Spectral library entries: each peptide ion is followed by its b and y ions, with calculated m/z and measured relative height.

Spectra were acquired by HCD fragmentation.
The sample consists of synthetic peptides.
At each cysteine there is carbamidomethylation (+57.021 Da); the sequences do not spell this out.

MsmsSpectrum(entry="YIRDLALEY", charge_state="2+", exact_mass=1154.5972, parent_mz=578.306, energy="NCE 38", mass_to_charge=[182.081, 274.645, 277.155, 311.124, 433.256, 548.283, 661.367, 732.404, 845.488, 879.457, 974.531], intensity=[680, 10, 40, 20, 80, 200, 170, 1000, 530, 40, 320], ann=["y1", "b4(2+)", "b2", "y2", "b3", "b4", "b5", "b6", "b7", "y7", "b8"])

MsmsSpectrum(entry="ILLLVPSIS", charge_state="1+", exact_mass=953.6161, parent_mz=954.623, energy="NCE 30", mass_to_charge=[219.134, 227.175, 306.166, 340.259, 403.219, 453.344, 502.287, 552.412], intensity=[60, 440, 30, 1000, 600, 370, 90, 90], ann=["y2", "b2", "y3", "b3", "y4", "b4", "y5", "b5"])

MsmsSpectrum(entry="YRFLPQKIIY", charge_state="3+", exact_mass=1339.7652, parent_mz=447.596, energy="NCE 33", mass_to_charge=[182.081, 234.124, 295.165, 320.172, 339.192, 381.231, 408.249, 467.240, 523.811, 536.344, 580.324, 664.403, 677.377, 761.456, 805.436, 933.531, 1046.615], intensity=[880, 20, 80, 670, 50, 190, 10, 800, 540, 150, 1000, 50, 30, 110, 540, 210, 30], ann=["y1", "b3(2+)", "y2", "b2", "b5(2+)", "y6(2+)", "y3", "b3", "b8(2+)", "y4", "b4", "y5", "b5", "y6", "b6", "b7", "b8"])

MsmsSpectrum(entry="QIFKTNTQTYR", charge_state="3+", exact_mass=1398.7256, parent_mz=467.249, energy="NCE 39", mass_to_charge=[175.119, 242.150, 338.182, 439.230, 506.265, 567.289, 668.336, 782.379, 883.427, 1011.522], intensity=[1000, 40, 380, 850, 110, 400, 250, 220, 490, 50], ann=["y1", "b2", "y2", "y3", "y8(2+)", "y4", "y5", "y6", "y7", "y8"])

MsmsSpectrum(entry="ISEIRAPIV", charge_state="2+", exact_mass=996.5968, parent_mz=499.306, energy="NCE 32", mass_to_charge=[118.086, 201.123, 231.170, 328.223, 330.166, 335.698, 384.224, 399.260, 555.361, 599.351, 668.445, 670.388, 767.441, 797.488, 880.525, 884.520], intensity=[100, 150, 10, 40, 20, 50, 40, 10, 110, 40, 290, 140, 80, 490, 100, 1000], ann=["y1", "b2", "y2", "y3", "b3", "b6(2+)", "b7(2+)", "y4", "y5", "b5", "y6", "b6", "b7", "y7", "b8", "y8"])

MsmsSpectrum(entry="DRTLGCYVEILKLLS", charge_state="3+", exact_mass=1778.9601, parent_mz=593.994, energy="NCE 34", mass_to_charge=[106.050, 219.134, 352.163, 433.695, 460.313, 483.229, 486.267, 543.289, 547.750, 573.397, 604.292, 686.481, 703.319, 781.424, 815.524, 866.383, 965.451, 1094.494, 1207.578, 1320.662], intensity=[326, 126, 137, 95, 263, 84, 95, 242, 105, 253, 63, 168, 1000, 200, 295, 926, 253, 358, 158, 168], ann=["y1", "y2", "b6(2+)", "b7(2+)", "y4", "b8(2+)", "b4", "b5", "b9(2+)", "y5", "b10(2+)", "y6", "b6", "b13(2+)", "y7", "b7", "b8", "b9", "b10", "b11"])

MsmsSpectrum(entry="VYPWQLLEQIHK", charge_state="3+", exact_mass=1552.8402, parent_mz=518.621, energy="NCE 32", mass_to_charge=[147.113, 263.139, 284.172, 397.256, 440.766, 504.795, 597.835, 646.362, 654.357, 727.893, 767.441, 787.414, 880.525, 1008.584, 1194.663], intensity=[80, 250, 300, 90, 10, 40, 220, 1000, 370, 80, 380, 20, 450, 440, 140], ann=["y1", "b2", "y2", "y3", "y7(2+)", "y8(2+)", "y9(2+)", "y10(2+)", "y5", "y11(2+)", "y6", "b6", "y7", "y8", "y9"])

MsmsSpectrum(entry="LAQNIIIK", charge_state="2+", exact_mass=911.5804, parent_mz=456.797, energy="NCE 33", mass_to_charge=[147.113, 185.128, 260.197, 313.187, 364.737, 373.281, 400.255, 427.230, 486.365, 540.314, 600.408, 653.398, 728.466, 799.504], intensity=[590, 440, 470, 60, 40, 370, 50, 420, 140, 320, 420, 60, 750, 1000], ann=["y1", "b2", "y2", "b3", "y6(2+)", "y3", "y7(2+)", "b4", "y4", "b5", "y5", "b6", "y6", "y7"])

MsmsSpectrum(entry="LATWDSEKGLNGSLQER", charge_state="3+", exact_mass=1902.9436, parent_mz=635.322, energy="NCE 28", mass_to_charge=[175.119, 185.128, 286.176, 304.162, 402.204, 432.220, 545.304, 551.304, 615.826, 632.336, 659.341, 689.358, 716.855, 800.902, 803.401, 809.895, 860.418, 865.423, 895.937, 916.485, 973.506, 988.473, 1101.601], intensity=[80, 340, 130, 50, 40, 70, 80, 80, 50, 80, 320, 210, 1000, 30, 200, 590, 710, 20, 250, 40, 230, 30, 50], ann=["y1", "b2", "b3", "y2", "y7(2+)", "y3", "y4", "y10(2+)", "y11(2+)", "y5", "y12(2+)", "y6", "y13(2+)", "b15(2+)", "y7", "y14(2+)", "y15(2+)", "b16(2+)", "y16(2+)", "y8", "y9", "b9", "y10"])

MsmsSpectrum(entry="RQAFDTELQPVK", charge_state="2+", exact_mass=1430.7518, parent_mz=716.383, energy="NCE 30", mass_to_charge=[147.113, 246.181, 285.167, 343.234, 356.204, 424.698, 471.293, 481.241, 503.272, 545.270, 584.377, 593.796, 618.299, 719.347, 814.467, 848.390, 961.474, 1089.532, 1275.658, 1285.654], intensity=[200, 40, 10, 830, 10, 40, 30, 90, 20, 50, 60, 50, 220, 50, 90, 420, 280, 1000, 10, 90], ann=["y1", "y2", "b2", "y3", "b3", "b7(2+)", "y4", "b8(2+)", "b4", "b9(2+)", "y5", "b10(2+)", "b5", "b6", "y7", "b7", "b8", "b9", "y11", "b11"])

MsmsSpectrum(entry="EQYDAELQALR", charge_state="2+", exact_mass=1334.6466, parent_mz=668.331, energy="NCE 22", mass_to_charge=[175.119, 258.108, 288.203, 359.240, 421.172, 487.299, 536.199, 539.780, 600.383, 603.809, 607.236, 729.425, 736.278, 800.462, 849.362, 915.489, 977.421, 1048.458, 1078.553, 1161.542], intensity=[410, 800, 320, 760, 110, 800, 50, 420, 1000, 60, 70, 770, 60, 560, 40, 630, 30, 20, 820, 20], ann=["y1", "b2", "y2", "y3", "b3", "y4", "b4", "y9(2+)", "y5", "y10(2+)", "b5", "y6", "b6", "y7", "b7", "y8", "b8", "b9", "y9", "b10"])

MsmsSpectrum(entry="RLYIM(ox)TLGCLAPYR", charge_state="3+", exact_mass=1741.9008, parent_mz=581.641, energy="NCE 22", mass_to_charge=[175.119, 218.121, 253.640, 310.182, 338.182, 347.191, 390.197, 397.715, 418.708, 433.256, 435.235, 454.257, 475.250, 482.768, 506.272, 525.774, 546.340, 562.783, 599.291, 619.356, 654.844, 655.833, 693.375, 779.387, 794.423, 836.408, 907.507, 949.492, 964.528, 1050.540, 1124.559, 1237.643, 1308.680], intensity=[20, 80, 50, 20, 20, 130, 100, 240, 70, 30, 500, 130, 40, 150, 630, 20, 130, 130, 20, 360, 70, 20, 140, 230, 410, 1000, 170, 50, 120, 50, 120, 20, 20], ann=["y1", "y3(2+)", "y4(2+)", "y5(2+)", "y2", "b5(2+)", "y6(2+)", "b6(2+)", "y7(2+)", "b3", "y3", "b7(2+)", "y8(2+)", "b8(2+)", "y4", "y9(2+)", "b4", "b9(2+)", "y10(2+)", "y5", "b11(2+)", "y11(2+)", "b5", "y6", "b6", "y7", "b7", "y8", "b8", "y9", "b9", "b10", "b11"])

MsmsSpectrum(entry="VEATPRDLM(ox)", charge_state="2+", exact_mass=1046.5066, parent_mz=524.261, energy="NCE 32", mass_to_charge=[166.053, 229.118, 279.137, 300.155, 324.163, 374.687, 401.203, 550.265, 647.318, 654.357, 748.366, 769.384, 819.403, 882.468, 948.445], intensity=[360, 710, 40, 140, 70, 20, 60, 30, 620, 30, 250, 60, 1000, 30, 220], ann=["y1", "b2", "y2", "b3", "y5(2+)", "y6(2+)", "b4", "y4", "y5", "b6", "y6", "b7", "y7", "b8", "y8"])

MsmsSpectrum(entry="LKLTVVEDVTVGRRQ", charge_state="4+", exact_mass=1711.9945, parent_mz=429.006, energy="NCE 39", mass_to_charge=[147.076, 242.186, 258.654, 303.178, 308.188, 355.270, 358.712, 408.246, 456.318, 465.759, 530.281, 555.386, 579.815, 615.369, 629.349, 679.873, 716.416], intensity=[50, 230, 50, 80, 100, 90, 350, 1000, 120, 620, 780, 210, 220, 20, 30, 20, 40], ann=["y1", "b2", "y4(2+)", "y2", "y5(2+)", "b3", "y6(2+)", "y7(2+)", "b4", "y8(2+)", "y9(2+)", "b5", "y10(2+)", "y5", "y11(2+)", "y12(2+)", "y6"])